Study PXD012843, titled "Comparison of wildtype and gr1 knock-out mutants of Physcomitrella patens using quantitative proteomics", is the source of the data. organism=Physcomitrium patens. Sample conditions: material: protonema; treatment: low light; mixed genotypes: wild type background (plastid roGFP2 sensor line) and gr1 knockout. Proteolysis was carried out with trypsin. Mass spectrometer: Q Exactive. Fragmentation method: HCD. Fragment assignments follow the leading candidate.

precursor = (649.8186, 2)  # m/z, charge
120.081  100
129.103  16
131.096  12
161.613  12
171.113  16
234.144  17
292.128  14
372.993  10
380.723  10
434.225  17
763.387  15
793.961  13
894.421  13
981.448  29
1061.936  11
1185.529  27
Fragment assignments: 120.081 is immonium F | 981.448 is y(9)+ | 1185.529 is y(11)+ | 234.144 is y(2)+ | 434.225 is y(4)+ | 129.103 is y(1)-H2O+ | 171.113 is b(2)+ | 763.387 is y(7)+ | 292.128 is GFS internal | 894.421 is y(8)+
Interpretation: IGFSMITDAESK
Conf.: high, 99%
PTMs: none
Calculated mass: 1297.6224 Da
Precursor mass error: +0.2 ppm
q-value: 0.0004
Source protein: Cysteine synthase (LOC112274661, A9SEU2)
Protein positions: 123-134
Measured neutral mass: 1297.623 Da
Stretches of unproven order: I6-D8, A9-E10, S11-K12